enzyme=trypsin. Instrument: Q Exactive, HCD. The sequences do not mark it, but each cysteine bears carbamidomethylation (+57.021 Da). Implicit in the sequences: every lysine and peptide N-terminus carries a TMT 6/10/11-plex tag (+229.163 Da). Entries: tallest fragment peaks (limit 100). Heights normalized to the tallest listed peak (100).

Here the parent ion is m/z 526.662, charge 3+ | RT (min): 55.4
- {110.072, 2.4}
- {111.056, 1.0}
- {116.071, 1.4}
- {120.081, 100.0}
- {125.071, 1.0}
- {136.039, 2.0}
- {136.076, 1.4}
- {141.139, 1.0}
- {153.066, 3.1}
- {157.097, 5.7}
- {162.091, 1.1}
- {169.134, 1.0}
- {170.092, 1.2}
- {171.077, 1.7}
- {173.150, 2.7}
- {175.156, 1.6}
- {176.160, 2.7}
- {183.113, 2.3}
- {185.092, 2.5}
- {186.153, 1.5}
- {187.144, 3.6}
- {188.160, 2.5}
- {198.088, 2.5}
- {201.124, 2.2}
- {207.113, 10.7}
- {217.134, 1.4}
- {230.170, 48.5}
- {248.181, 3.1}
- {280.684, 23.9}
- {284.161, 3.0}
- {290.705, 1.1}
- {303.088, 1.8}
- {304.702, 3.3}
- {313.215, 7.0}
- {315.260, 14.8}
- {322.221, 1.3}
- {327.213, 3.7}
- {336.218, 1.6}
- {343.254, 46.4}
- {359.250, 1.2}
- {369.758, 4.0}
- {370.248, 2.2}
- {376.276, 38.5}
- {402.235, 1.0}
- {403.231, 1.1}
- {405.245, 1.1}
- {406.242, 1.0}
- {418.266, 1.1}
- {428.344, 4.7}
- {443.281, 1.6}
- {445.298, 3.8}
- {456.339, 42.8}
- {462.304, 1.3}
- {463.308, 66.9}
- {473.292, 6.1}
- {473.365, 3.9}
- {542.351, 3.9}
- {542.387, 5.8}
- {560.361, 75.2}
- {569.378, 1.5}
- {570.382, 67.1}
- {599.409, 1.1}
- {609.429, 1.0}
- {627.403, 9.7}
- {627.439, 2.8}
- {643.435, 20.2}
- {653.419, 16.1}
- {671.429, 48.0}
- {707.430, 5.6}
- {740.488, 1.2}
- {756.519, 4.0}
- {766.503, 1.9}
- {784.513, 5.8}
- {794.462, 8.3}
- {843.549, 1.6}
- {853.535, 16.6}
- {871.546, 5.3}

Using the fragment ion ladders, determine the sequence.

The neutral mass is 1576.964 Da for the 3+ precursor at m/z 526.662.

y ions read from the C-terminal end; the starting point is water plus a proton (19.018):
y1 376.276: +357.258 = K(+229.16)
y2 463.308: +87.032 = S
y3 560.361: +97.053 = P
y4 707.430: +147.069 = F
y5 794.462: +87.032 = S
Interval from the last y ion to the full peptide (MH+): 783.51 = a gap (residues unknown)

b series, reading in from the N-terminus, initial value a proton (1.007):
b1 343.254: +342.247 = L/I with the terminal +229.16
b2 456.339: +113.085 = L/I
b3 570.382: +114.043 = N
b4 671.429: +101.047 = T
b5 784.513: +113.084 = L/I
b6 871.546: +87.033 = S

Match = LLNTISFPSK, mass (calc.) = 1576.959 Da. Note that the steps do not separate L from I.

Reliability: very high
Fragment matches: 120.08 = imm. F; 157.10 = int PS-CO; 183.11 = int IS-H2O; 185.09 = int PS; 201.12 = int IS; 230.17 = whole tag; 280.68 = y3++; 315.26 = a1+; 343.25 = b1+; 359.25 = y1-NH3+; 376.28 = y1+; 428.34 = a2+; 445.30 = y2-H2O+; 456.34 = b2+; 463.31 = y2+; 542.35 = y3-H2O+; 542.39 = a3+; 560.36 = y3+; 570.38 = b3+; 643.44 = a4+; 653.42 = b4-H2O+; 671.43 = b4+; 707.43 = y4+; 756.52 = a5+; 766.50 = b5-H2O+; 784.51 = b5+; 794.46 = y5+; 843.55 = a6+; 853.54 = b6-H2O+; 871.55 = b6+